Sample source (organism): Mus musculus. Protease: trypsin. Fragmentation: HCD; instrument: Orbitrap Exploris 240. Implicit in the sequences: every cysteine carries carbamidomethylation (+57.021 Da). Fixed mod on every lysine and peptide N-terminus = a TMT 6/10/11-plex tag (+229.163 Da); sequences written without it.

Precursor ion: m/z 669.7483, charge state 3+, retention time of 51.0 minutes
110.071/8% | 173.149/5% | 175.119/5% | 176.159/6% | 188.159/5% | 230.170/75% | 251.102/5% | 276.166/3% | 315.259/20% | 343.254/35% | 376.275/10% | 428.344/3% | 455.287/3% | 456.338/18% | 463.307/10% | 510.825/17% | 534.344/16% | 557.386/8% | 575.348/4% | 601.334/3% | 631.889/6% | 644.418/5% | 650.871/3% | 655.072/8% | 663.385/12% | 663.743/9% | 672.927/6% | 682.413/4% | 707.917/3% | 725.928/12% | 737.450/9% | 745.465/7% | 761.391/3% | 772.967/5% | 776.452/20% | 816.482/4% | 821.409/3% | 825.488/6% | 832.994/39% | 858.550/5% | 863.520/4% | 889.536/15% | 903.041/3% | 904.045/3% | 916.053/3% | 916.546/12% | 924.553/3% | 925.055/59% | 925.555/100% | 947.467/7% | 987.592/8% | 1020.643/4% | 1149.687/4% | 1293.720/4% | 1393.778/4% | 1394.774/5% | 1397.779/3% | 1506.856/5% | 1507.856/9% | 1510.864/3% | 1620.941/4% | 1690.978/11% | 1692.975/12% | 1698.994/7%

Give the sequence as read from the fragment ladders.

A neutral mass of 2006.223 Da follows from the precursor at m/z 669.7483 with charge 3+.

y ladder as read from the C-terminus, with water plus a proton (19.018) as the base:
y1 376.275: +357.257 = K(+229.16)
y2 463.307: +87.032 = S
y3 534.344: +71.037 = A
y4 663.385: +129.041 = E
y5 1020.643: +357.258 = K(+229.16)
y6 1149.687: +129.044 = E
MH+ minus the last y ion: 857.54 = a gap, not read here

In the b series, reading runs from the N-terminus and begins at a proton (1.007):
b1 343.254: +342.247 = L/I with the terminal +229.16
b2 456.338: +113.084 = L/I
b3 557.386: +101.048 = T
b4 644.418: +87.032 = S
b5 745.465: +101.047 = T
b6 858.550: +113.085 = L/I
b7 987.592: +129.042 = E

Assigned peptide IITSTLEKEASK, theoretical mass 2006.223 Da. The ladders do not distinguish L from I.

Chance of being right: 99%
Fragment assignments: 376.275 y1, 463.307 y2, 534.344 y3, 663.385 y4, 1020.643 y5, 510.825 y5(2+), 1149.687 y6, 575.348 y6(2+), 631.889 y7(2+), 682.413 y8(2+), 725.928 y9(2+), 776.452 y10(2+), 832.994 y11(2+), 343.254 b1, 456.338 b2, 557.386 b3, 644.418 b4, 745.465 b5, 858.550 b6, 987.592 b7, 672.927 b8(2+), 737.450 b9(2+), 772.967 b10(2+), 816.482 b11(2+), 315.259 a1, 428.344 a2, 663.743 prec-H2O(3+), 230.170 cleaved tag